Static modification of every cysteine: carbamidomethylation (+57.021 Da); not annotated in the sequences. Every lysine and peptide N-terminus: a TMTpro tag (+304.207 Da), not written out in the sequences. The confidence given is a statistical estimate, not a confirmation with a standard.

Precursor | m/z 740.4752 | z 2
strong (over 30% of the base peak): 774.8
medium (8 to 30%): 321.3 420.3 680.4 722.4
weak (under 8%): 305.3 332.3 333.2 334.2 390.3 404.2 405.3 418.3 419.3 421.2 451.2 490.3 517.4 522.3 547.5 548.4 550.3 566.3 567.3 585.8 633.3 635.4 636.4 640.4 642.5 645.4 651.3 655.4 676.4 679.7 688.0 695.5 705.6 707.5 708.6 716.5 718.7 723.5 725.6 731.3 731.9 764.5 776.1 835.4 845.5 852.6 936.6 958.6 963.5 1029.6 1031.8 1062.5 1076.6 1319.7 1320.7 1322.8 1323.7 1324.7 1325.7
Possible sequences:
* VLQAELAK - very likely, 90%
Chemical formula: C55[13C]14H120N12[15N]4O18
Monoisotopic mass: 1478.9318 Da
Error: +2.8 ppm
Source protein: G kinase-anchoring protein 1 (GKAP1, Q5VSY0)
Species: Homo sapiens
Residues the ladder does not order: A4-E5
Peak assignments:
451.2,y(1)
522.3,y(2)
635.4,y(3)
636.4,y(3) M+1
645.4,b(3)
958.6,b(6)
963.5,y(6)
1029.6,b(7)
1076.6,y(7)

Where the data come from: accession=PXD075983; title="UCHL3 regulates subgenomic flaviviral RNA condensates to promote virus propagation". This one is from Homo sapiens. Sample details: strain: HEK293; material: streptavidin pulldown of cell lysate; extract: biotinylated proteins (BASU proximity labelling, streptavidin enrichment); mixed conditions: ZIKV sfRNA-BoxB or control RNA motif, Zika virus or mock infection. The peptides result from digestion with trypsin. Peptides were fragmented with CID and the spectra were recorded on Q Exactive HF. The fragment scans are low resolution (about ±0.5 m/z).